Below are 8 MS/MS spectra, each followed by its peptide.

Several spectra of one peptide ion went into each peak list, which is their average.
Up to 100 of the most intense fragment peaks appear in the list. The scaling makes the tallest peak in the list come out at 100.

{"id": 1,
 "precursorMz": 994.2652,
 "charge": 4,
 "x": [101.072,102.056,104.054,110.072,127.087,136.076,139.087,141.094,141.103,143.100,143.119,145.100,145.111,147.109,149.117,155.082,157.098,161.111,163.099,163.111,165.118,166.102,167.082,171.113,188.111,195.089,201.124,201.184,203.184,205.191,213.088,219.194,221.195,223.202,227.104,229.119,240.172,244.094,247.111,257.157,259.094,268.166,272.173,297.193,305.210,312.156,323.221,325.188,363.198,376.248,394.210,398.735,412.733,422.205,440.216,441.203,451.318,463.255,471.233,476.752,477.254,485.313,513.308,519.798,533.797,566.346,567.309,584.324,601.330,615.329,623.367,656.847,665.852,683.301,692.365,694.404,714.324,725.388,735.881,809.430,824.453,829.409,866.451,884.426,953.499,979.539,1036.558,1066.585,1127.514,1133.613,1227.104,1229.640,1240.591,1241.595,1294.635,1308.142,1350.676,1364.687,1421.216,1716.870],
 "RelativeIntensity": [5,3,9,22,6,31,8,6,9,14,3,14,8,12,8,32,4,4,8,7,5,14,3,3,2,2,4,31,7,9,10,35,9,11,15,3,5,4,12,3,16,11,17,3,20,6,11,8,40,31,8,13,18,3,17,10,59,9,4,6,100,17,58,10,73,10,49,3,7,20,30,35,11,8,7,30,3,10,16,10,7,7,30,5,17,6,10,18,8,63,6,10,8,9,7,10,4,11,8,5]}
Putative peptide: [+304.2054]-AHPDVELYTASIDQGLNEHGYIIPGLGDAGDK[+304.2054]
How sure: 99%
Chemical formula: C162[13C]14H273N45[15N]2O57
Intensity explained: 70%
Fragment ions: imm(Q) 101.072; imm(E) 102.056; imm(H) 110.072; internal PG-CO 127.087; imm(Y) 136.076; internal GL-CO 143.119; internal PG 155.082; internal GL 171.113; internal HG 195.089; internal SI 201.124; internal PD 213.088; internal VE 229.119; internal DQ 244.094; b2^2+ 257.157; internal IPG 268.166; whole tag 305.210; internal PDV 312.156; internal PGLG 325.188; b4^2+ 363.198; b1 376.248; b5^2+ 412.733; internal PGLGD 440.216; internal PDVE 441.203; y1 451.318; internal HGYI 471.233; b6^2+ 477.254; a2 485.313; b2 513.308; b7^2+ 533.797; y2 566.346; y9^2+ 567.309; b8^2+ 615.329; y3 623.367; b9-H2O^2+ 656.847; b9^2+ 665.852; b10-H2O^2+ 692.365; y4 694.404; b4 725.388; b11-H2O^2+ 735.881; y5 809.430; b5 824.453; y6 866.451; b6 953.499; y7 979.539; y8 1036.558; b7 1066.585; y9 1133.613; b8 1229.640; b21^2+ 1308.142; b22^2+ 1364.687; b23^2+ 1421.216; b13 1716.870

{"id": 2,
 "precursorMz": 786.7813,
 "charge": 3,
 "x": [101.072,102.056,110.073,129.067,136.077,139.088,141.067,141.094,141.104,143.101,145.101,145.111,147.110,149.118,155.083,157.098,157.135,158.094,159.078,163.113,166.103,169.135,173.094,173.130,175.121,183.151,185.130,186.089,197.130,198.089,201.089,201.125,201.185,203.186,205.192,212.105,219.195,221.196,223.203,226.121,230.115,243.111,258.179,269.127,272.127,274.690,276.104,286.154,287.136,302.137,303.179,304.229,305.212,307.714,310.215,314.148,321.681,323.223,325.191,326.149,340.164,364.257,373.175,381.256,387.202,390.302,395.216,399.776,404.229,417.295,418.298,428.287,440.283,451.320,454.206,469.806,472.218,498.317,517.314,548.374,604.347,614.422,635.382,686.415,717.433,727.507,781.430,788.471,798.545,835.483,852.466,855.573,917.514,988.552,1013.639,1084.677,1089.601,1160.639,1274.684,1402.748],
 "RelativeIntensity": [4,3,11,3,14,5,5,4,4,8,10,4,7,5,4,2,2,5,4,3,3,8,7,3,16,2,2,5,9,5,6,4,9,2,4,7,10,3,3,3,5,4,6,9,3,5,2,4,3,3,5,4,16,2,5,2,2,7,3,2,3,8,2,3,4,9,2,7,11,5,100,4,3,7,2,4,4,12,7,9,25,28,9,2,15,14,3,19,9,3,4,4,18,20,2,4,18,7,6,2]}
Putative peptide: [+304.2054]-IPVIAGTGANATAEAISLTQR
How sure: 99%
Chemical formula: C95[13C]7H176N29[15N]O33
Intensity explained: 67%
Fragment ions: imm(Q) 101.072; imm(E) 102.056; internal AG 129.067; internal GT-H2O 141.067; internal AT-CO 145.101; internal AT-H2O 155.083; internal IA-CO 157.135; y1-NH3 158.094; internal GT 159.078; internal PV-CO 169.135; internal AT 173.094; internal IS-CO 173.130; y1 175.121; internal IA 185.130; internal AN 186.089; internal PV 197.130; internal AE 201.089; internal IS 201.125; internal TQ-H2O 212.105; internal TQ 230.115; internal GAN 243.111; internal NAT-H2O 269.127; internal AEA 272.127; y2-NH3 286.154; internal NAT 287.136; internal TAE 302.137; y2 303.179; whole tag 305.212; internal PVI 310.215; internal GANA 314.148; internal ATAE 373.175; internal PVIA 381.256; y3-NH3 387.202; a1 390.302; y3 404.229; b1 418.298; y4 517.314; y5 604.347; b3 614.422; y6 717.433; b4 727.507; y7 788.471; b5 798.545; b6 855.573; y8 917.514; y9 988.552; b8 1013.639; b9 1084.677; y10 1089.601; y11 1160.639; y12 1274.684; y14 1402.748

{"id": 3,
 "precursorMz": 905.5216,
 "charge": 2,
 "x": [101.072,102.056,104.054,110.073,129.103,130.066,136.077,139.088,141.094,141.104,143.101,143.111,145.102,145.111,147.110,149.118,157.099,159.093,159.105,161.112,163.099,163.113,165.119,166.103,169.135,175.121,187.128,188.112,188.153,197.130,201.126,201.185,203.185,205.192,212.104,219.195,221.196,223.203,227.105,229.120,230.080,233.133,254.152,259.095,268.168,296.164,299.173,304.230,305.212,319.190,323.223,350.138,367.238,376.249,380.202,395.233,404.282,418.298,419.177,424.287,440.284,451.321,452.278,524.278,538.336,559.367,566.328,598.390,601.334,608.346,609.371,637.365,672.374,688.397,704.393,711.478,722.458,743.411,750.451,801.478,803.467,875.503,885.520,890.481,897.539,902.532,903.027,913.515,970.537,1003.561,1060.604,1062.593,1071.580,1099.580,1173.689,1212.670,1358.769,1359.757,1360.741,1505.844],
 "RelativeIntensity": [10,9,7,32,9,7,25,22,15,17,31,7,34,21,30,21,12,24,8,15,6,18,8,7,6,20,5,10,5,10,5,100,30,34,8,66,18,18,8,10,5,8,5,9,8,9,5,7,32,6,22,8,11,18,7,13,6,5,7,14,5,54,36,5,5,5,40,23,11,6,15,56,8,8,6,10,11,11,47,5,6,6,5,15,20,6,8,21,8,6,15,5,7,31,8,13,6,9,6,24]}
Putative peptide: [+304.2054]-FNALYGEIFK[+304.2054]
How sure: 99%
Chemical formula: C73[13C]14H132N18[15N]2O21
Intensity explained: 33%
Fragment ions: imm(E) 102.056; imm(Y) 136.077; internal NAL 299.173; whole tag 305.212; internal YGE 350.138; a1 424.287; y1 451.321; a2 538.336; b2 566.328; y2 598.390; a3 609.371; b3 637.365; y3 711.478; a4 722.458; b4 750.451; a5 885.520; y5 897.539; b5 913.515; b6 970.537; y6 1060.604; a7 1071.580; b7 1099.580; y7 1173.689; b8 1212.670; y9 1358.769; y9 isotope 1359.757; y9 2nd isotope 1360.741

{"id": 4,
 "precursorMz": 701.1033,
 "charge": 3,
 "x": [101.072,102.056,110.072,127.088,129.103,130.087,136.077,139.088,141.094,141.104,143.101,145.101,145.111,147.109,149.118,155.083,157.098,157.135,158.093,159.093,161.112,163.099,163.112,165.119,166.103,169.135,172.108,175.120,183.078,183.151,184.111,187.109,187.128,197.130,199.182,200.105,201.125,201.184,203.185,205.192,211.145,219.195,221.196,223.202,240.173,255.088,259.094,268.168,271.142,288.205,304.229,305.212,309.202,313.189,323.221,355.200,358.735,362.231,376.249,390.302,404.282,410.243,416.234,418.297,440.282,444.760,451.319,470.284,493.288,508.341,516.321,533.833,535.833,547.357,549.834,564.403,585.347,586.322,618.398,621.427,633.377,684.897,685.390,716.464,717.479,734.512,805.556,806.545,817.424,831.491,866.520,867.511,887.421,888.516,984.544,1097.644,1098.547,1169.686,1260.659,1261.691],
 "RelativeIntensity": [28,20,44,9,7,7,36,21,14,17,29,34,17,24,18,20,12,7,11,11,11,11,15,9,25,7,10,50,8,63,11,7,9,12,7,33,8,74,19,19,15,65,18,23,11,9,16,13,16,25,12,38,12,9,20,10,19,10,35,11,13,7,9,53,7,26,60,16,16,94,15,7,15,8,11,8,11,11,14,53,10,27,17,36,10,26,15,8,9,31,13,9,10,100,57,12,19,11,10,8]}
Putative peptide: [+304.2054]-AVAAVNGPIAQALIGK[+304.2054]
How sure: 99%
Chemical formula: C81[13C]14H165N25[15N]2O25
Intensity explained: 22%
Fragment ions: imm(Q) 101.072; internal GPI 268.168; internal VNG 271.142; whole tag 305.212; internal IAQ 313.189; b1 376.249; internal PIAQ 410.243; y1 451.319; y2 508.341; y3 621.427; b5 716.464; y4-NH3 717.479; y4 734.512; y5 805.556; b9 1097.644

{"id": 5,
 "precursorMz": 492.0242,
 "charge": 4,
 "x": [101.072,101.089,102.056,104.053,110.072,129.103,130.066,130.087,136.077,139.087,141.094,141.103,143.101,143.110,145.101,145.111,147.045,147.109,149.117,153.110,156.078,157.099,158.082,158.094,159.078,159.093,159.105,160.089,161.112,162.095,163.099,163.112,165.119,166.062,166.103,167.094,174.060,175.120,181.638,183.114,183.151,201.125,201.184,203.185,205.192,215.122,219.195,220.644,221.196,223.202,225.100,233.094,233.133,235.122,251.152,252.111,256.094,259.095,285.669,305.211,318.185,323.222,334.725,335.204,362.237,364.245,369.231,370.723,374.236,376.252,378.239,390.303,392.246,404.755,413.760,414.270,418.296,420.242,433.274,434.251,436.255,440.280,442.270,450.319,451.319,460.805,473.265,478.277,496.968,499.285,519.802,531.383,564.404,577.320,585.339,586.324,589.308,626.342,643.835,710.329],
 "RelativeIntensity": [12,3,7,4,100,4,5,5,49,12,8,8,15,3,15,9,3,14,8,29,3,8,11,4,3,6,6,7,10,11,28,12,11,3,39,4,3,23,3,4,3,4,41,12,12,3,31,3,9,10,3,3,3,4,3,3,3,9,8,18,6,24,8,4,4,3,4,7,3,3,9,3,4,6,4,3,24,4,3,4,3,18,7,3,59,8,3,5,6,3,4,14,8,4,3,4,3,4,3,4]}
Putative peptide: [+304.2054]-ILHSAETDDDLK[+304.2054]
How sure: 99%
Chemical formula: C71[13C]14H141N21[15N]2O29
Intensity explained: 29%
Fragment ions: imm(E) 102.056; imm(H) 110.072; whole tag 305.211; b3^2+ 334.725; b4-H2O^2+ 369.231; b4^2+ 378.239; a1 390.303; b5-H2O^2+ 404.755; b5^2+ 413.760; b1 418.296; y1 451.319; b6^2+ 478.277; b7-H2O^2+ 519.802; b2 531.383; y2 564.404; b8-H2O^2+ 577.320; b8^2+ 586.324; b9^2+ 643.835

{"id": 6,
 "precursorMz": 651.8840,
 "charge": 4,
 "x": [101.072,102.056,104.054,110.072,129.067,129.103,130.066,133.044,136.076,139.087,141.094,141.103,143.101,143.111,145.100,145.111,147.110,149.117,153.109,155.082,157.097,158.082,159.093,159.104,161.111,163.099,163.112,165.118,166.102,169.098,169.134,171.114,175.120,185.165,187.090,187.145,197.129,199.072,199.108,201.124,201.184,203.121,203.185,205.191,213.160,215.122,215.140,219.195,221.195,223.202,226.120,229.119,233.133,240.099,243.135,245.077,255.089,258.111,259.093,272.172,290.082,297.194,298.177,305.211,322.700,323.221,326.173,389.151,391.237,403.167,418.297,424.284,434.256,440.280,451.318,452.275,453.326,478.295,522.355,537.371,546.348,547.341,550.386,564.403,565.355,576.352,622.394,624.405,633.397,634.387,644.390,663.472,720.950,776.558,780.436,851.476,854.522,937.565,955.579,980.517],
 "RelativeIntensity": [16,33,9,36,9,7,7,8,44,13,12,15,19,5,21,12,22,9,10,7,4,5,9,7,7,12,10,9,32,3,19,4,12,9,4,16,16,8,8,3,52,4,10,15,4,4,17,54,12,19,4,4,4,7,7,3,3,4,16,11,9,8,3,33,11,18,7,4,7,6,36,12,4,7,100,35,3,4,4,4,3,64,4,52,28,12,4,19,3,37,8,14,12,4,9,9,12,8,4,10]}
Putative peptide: [+304.2054]-IEPPLTLTIEQC[+57.0215]ELVIK[+304.2054]
How sure: 99%
Chemical formula: C104[13C]14H202N26[15N]2O34S
Intensity explained: 29%
Fragment ions: imm(Q) 101.072; imm(E) 102.056; imm(C(cam)) 133.044; whole tag 305.211; internal C[+57.0215]EL 403.167; b1 418.297; y1 451.318; b2 547.341; y2 564.403; b3 644.390; y3 663.472; y4 776.558; b5 854.522; b6-H2O 937.565; b6 955.579

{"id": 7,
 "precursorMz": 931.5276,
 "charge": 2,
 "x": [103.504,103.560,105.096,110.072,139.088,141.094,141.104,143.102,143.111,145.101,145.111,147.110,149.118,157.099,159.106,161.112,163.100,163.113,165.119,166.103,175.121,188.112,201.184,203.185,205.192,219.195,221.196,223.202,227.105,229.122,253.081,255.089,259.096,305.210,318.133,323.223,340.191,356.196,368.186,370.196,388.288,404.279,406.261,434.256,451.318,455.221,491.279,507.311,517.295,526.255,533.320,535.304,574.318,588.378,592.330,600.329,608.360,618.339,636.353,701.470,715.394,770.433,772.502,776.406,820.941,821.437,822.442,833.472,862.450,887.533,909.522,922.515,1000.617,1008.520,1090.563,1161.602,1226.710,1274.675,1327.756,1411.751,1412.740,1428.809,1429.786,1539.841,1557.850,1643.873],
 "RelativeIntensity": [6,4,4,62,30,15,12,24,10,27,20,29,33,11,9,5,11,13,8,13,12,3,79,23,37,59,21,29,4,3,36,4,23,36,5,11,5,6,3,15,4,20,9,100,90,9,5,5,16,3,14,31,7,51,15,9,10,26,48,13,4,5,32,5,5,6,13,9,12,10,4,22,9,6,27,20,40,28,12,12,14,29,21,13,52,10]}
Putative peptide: [+304.2054]-ETTPELDALHK[+304.2054]
How sure: 99%
Chemical formula: C68[13C]14H136N20[15N]2O26
Intensity explained: 48%
Fragment ions: imm(H) 110.072; internal PE 227.105; internal LD 229.122; whole tag 305.210; internal PEL 340.191; a1 406.261; b1 434.256; y1 451.318; internal PELD 455.221; a2 507.311; b2-H2O 517.295; internal PELDA 526.255; b2 535.304; y2 588.378; a3 608.360; b3-H2O 618.339; b3 636.353; y3 701.470; b4-H2O 715.394; y4 772.502; b5 862.450; y5 887.533; precursor-H2O^2+ 922.515; y6 1000.617; b7 1090.563; b8 1161.602; y8 1226.710; b9 1274.675; y9 1327.756; b10 1411.751; b10 isotope 1412.740; y10 1428.809

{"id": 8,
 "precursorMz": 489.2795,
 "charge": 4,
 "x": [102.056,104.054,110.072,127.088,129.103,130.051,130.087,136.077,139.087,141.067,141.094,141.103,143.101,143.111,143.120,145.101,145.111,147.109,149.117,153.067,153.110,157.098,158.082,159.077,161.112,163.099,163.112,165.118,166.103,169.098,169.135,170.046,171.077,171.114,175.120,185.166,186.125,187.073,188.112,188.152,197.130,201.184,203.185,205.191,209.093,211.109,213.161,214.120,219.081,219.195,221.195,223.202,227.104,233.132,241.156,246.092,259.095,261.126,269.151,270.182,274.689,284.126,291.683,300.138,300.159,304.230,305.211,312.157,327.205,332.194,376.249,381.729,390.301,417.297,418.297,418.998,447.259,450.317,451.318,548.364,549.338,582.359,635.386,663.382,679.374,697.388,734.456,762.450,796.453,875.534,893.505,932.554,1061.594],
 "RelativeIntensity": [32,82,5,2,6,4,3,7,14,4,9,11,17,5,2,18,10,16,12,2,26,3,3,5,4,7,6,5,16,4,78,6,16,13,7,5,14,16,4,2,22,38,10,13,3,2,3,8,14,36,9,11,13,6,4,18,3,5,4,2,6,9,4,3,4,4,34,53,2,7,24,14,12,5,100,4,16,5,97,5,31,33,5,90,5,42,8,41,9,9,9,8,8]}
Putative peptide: [+304.2054]-IMNVLGEPVDMK[+304.2054]
How sure: 99%
Chemical formula: C72[13C]14H148N20[15N]2O24S2
Intensity explained: 66%
Fragment ions: imm(E) 102.056; imm(M) 104.054; internal LG-CO 143.120; internal GE-CO 159.077; internal PV-CO 169.135; internal LG 171.114; internal VL-CO 185.166; internal NV-CO 186.125; internal GE 187.073; internal PV 197.130; internal EP-H2O 209.093; internal VL 213.161; internal NV 214.120; internal EP 227.104; internal MN 246.092; internal VLG 270.182; internal GEP 284.126; y2^2+ 291.683; internal LGE 300.159; whole tag 305.211; internal PVD 312.157; internal NVL 327.205; a1 390.301; b1 418.297; y5^2+ 447.259; y1 451.318; b2 549.338; y2 582.359; a3 635.386; b3 663.382; y3-H2O 679.374; y3 697.388; a4 734.456; b4 762.450; y4 796.453; b5 875.534; y5 893.505; b6 932.554; b7 1061.594

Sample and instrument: The sample originates from Escherichia coli. The peptide ions were fragmented by HCD.